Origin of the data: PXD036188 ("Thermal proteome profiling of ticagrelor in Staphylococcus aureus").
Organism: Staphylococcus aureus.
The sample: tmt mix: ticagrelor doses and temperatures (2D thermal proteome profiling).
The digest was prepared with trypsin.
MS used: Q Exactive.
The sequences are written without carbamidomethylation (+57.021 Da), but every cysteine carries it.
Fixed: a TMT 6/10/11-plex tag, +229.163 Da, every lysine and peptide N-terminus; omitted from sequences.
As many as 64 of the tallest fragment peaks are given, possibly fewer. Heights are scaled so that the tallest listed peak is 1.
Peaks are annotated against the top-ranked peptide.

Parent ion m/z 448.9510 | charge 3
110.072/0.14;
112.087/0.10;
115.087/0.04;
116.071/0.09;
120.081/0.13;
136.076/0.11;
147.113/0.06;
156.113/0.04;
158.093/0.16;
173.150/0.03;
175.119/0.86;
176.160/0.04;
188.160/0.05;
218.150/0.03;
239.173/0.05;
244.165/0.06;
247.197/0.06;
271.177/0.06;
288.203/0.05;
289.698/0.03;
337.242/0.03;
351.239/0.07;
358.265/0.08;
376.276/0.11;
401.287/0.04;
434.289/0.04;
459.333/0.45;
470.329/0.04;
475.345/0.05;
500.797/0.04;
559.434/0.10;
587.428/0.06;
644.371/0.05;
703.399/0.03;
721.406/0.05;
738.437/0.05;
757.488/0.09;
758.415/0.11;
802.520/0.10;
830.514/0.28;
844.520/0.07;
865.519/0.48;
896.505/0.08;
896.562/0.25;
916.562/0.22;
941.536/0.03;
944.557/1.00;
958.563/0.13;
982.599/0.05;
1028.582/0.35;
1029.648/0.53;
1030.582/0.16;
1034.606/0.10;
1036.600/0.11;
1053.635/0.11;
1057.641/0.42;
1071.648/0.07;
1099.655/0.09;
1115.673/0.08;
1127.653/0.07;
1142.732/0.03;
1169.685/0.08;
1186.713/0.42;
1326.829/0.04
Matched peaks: immonium R-NH3 = 112.087; y1-NH3 = 158.093; y1 = 175.119; y2-NH3 = 271.177; y2 = 288.203; b2^2 = 351.239; y3 = 401.287; a1 = 559.434; b1 = 587.428; y5 = 644.371; y6 = 758.415; a3 = 802.520; b3 = 830.514; a4 = 916.562; b4 = 944.557; a5 = 1029.648; b5 = 1057.641
Peptide: KNENLLR
Estimated confidence: very high
Runners-up: none
Formula: C53[13C]8H107N15[15N]2O16
Error: +1.6 ppm
Cleavages seen: 6 of 6
Protein: Acetate kinase (ackA, Q931P6)
Protein positions: 357-363
Species: Staphylococcus aureus
Neutral mass: 1343.831 Da